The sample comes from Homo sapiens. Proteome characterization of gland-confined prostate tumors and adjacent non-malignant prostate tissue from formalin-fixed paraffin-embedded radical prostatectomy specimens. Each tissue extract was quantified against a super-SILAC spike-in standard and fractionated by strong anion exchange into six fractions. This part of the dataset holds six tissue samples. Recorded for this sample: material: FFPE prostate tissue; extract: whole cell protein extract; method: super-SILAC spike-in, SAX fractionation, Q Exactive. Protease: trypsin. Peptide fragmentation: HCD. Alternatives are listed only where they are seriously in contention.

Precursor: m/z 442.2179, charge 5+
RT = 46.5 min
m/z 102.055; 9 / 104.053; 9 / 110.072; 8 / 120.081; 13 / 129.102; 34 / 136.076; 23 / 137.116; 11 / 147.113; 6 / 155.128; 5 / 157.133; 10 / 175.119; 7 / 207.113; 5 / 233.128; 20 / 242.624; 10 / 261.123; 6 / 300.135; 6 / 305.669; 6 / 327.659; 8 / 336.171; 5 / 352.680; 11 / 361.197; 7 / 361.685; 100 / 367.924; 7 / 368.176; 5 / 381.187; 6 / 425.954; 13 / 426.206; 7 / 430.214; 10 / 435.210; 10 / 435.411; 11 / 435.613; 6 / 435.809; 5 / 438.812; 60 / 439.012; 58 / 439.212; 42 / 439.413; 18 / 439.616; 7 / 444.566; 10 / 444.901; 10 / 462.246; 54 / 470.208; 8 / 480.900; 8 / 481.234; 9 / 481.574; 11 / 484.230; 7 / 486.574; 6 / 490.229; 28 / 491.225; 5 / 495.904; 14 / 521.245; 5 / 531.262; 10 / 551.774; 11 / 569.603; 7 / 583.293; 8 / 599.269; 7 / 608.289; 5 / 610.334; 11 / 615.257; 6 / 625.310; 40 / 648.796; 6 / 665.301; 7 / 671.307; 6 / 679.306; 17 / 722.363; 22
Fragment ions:
ion	m/z
y1	175.119
y2	361.197
y3	462.246
y4	625.310
y5	722.363
y5^2	361.685
y6^2	430.214
y8^2	551.774
y10^3	444.566
y12^3	531.262
y13^3	569.603
b2^2	129.102
b12^3	495.904
y5-H2O^2	352.680
b4-NH3^2	242.624
b5-NH3	599.269
b5-NH3^2	300.135
parent-NH3^5	438.812
internal PY-CO	233.128
internal PY	261.123
internal KDH	381.187
Imm-E	102.055
Imm-M	104.053
Imm-H	110.072
Imm-Y	136.076
parent-NH3^5+i	439.012
parent-NH3^5+2i	439.212
parent-NH3^5+3i	439.413
y10^3+i	444.901
Candidate: KKEDDMETKKDHPYTWR
How sure: 99%
Lower-ranked matches: none
Formula: C96H147N27O31S
Error: +2.4 ppm
Cleavages seen: 11 of 16
Protein match: Protein phosphatase methylesterase 1 (PPME1, Q9Y570)
Order not shown by the fragments: E3-D4, M6-E7, T8-K9, K10-D11